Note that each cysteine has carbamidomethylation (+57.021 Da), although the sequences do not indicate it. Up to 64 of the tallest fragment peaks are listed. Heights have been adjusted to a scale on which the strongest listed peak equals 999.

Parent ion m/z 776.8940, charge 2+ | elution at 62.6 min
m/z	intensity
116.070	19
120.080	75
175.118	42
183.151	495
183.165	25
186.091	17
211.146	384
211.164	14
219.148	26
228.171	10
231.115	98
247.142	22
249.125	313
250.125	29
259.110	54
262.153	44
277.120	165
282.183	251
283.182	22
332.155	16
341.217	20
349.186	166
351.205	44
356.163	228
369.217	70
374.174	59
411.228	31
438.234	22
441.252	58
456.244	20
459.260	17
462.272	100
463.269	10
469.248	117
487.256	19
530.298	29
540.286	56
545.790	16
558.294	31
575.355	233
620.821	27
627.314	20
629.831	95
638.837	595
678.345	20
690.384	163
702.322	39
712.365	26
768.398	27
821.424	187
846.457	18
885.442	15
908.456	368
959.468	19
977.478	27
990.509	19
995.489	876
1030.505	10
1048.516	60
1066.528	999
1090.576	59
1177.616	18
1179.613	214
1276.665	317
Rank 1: Q(deam)FPLASSMDLLSSR
Chance of being right: 99%
Elemental formula: C67H109N17O23S
Precursor error: +8.5 ppm
Backbone bonds with an ion: 13 of 13
Species: Homo sapiens
Precursor neutral mass: 1551.773 Da
Order taken from the database: none
Annotation: 175.118 is y(1), 262.153 is y(2), 349.186 is y(3), 462.272 is y(4), 575.355 is y(5), 690.384 is y(6), 821.424 is y(7), 908.456 is y(8), 995.489 is y(9), 1066.528 is y(10), 1179.613 is y(11), 1276.665 is y(12), 638.837 is y(12) 2+, 712.365 is y(13) 2+, 277.120 is b(2), 374.174 is b(3), 487.256 is b(4), 558.294 is b(5), 332.155 is y(3)-NH3, 977.478 is y(9)-H2O, 1048.516 is y(10)-H2O, 629.831 is y(12)-H2O 2+, 259.110 is b(2)-H2O, 356.163 is b(3)-H2O, 469.248 is b(4)-H2O, 540.286 is b(5)-H2O, 627.314 is b(6)-H2O, 249.125 is a(2), 459.260 is a(4), 530.298 is a(5), 183.151 is int(PL-CO), 211.146 is int(PL), 282.183 is int(PLA), 369.217 is int(PLAS), 120.080 is immonium F

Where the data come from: Origin (species): Homo sapiens. Acquired with HCD fragmentation.